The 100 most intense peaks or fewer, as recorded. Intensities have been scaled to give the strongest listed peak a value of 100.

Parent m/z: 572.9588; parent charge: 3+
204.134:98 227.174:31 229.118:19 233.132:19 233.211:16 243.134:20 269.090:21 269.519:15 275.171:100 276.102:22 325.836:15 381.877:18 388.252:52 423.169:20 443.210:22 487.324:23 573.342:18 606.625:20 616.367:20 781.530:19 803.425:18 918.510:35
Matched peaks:
- 204.13: y2
- 275.17: y3
- 388.25: y4
- 487.32: y5
- 616.37: y6
- 276.10: b2
- 423.17: b3
- 229.12: ID internal
- 243.13: EI internal
- 443.21: AEIE internal
Sequences that fit:
#1 M(+15.99)QFIDHAEIEVIAGK, 99%
PTMs: oxidation on M1
Calculated mass: 1715.8553 Da
Backbone bonds with an ion: 7 of 14
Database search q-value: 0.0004
Order taken from the database: M1-Q2, I4-I9, G14-K15

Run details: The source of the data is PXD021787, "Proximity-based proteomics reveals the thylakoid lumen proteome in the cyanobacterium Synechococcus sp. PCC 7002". The study's record names Synechococcus sp. and Picosynechococcus sp. PCC 7002. Experimental condition: strain: PCC 7002; material: cells; medium: A+ medium, 37 °C, continuous light; treatment: biotin-phenol 2.5 mM 30 min then H2O2 10 mM 1 min (APEX2 labelling); extract: streptavidin enrichment of biotinylated proteins, on-bead trypsin digest. Cleaved with trypsin. Mass spectrometer used: Q Exactive HF-X. Charge deconvolution was applied to those fragments whose charge was readable.